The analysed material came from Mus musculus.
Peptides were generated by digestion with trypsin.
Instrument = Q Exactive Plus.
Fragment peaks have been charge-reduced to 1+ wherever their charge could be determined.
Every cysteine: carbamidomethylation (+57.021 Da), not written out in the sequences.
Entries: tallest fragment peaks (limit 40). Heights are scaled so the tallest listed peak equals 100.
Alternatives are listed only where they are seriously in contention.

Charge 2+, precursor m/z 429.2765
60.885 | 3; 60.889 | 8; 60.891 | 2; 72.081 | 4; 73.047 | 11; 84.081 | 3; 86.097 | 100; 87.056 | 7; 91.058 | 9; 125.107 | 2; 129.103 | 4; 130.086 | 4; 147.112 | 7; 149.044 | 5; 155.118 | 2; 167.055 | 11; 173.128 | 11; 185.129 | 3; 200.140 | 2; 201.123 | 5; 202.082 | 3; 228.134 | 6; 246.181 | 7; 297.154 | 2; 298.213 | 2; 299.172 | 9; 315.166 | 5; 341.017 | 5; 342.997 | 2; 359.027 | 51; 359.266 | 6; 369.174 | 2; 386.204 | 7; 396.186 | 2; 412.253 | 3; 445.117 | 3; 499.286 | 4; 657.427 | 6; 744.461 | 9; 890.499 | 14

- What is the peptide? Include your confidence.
  1) LSNLALVK	0.99

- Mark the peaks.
  m/z 72.081: imm. V
m/z 84.081: imm. K-NH3
m/z 86.097: imm. L/I
m/z 87.056: imm. N
m/z 129.103: y1-H2O
m/z 130.086: y1-NH3
m/z 147.112: y1
m/z 173.128: a2
m/z 185.129: internal LA
m/z 200.140: internal NL-CO
m/z 201.123: b2
m/z 202.082: internal SN
m/z 228.134: internal NL
m/z 246.181: y2
m/z 297.154: b3-H2O
m/z 298.213: internal LAL
m/z 299.172: internal NLA
m/z 315.166: b3
m/z 359.266: y3
m/z 386.204: internal SNLA
m/z 412.253: internal NLAL
m/z 499.286: b5
m/z 657.427: y6
m/z 744.461: y7

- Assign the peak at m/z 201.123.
  m/z 201.123 is b2: the first 2 residues (LS), charge 1+.

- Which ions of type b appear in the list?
  b2, b3 and b5.

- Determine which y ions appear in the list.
  y1, y2, y3, y6 and y7.